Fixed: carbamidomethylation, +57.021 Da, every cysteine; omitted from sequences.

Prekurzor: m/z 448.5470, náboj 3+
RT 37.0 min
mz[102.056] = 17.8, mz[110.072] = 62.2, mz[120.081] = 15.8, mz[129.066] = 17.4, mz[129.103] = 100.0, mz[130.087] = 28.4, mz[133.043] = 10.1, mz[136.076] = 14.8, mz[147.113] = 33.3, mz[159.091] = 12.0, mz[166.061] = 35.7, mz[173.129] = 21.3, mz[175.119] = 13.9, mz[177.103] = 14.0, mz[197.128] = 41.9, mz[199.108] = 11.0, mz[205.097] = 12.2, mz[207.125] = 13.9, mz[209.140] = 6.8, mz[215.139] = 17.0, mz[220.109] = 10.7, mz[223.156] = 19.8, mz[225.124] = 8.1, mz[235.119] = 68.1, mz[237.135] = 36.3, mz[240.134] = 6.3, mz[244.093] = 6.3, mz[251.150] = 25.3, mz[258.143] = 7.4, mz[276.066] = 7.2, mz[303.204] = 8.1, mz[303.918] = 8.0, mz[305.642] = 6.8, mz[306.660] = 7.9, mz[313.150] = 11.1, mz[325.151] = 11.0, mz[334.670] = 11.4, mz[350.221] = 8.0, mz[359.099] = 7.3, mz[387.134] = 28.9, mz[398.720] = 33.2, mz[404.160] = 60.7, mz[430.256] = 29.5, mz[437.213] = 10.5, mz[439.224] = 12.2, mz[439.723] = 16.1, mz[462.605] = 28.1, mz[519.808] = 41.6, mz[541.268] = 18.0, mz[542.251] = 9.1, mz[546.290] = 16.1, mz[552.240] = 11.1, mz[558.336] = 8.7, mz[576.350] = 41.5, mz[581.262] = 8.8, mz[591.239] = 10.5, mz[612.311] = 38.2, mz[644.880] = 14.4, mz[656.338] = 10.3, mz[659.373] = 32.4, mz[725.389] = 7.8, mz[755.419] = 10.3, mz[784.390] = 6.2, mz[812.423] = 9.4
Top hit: EIECSIAGAHEK, probable
Modifications: only the fixed ones
Chemical formula: C55H90N16O21S
Calculated mass: 1342.6187 Da
Precursor mass error: +0.3 ppm
Bonds covered: 5 of 11
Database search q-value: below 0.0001
Protein match: THO complex subunit 7 homolog (Thoc7, Q7TMY4)
Position in protein: 87-98
Species: Mus musculus
Neutral mass: 1342.619 Da
Order not fixed by the main ion series: E1-C4, G8-E11
Explained peaks: 147.113 y1+ +K, 541.268 y5+, 612.311 y6+ +A, 306.660 y6++, 725.389 y7+ +I, 812.423 y8+ +S, 129.103 y1-H2O+, 130.087 y1-NH3+, 258.143 y2-H2O+, 542.251 y10-H2O++, 225.124 b2-H2O+, 102.056 a1+, 215.139 a2+, 110.072 Imm-H, 133.043 Imm-C(cam)
Looks chimeric with: VHIGADGVK [z=2] - 237.135 b2+, 303.204 y3+, 350.221 b3+, 546.290 y6+, 659.373 y7+

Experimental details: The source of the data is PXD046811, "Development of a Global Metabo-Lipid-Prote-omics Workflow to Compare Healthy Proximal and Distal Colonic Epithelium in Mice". organism=Mus musculus. The proteins were cleaved with trypsin. The mass spectrometer used was Q Exactive HF-X, with HCD as the fragmentation method.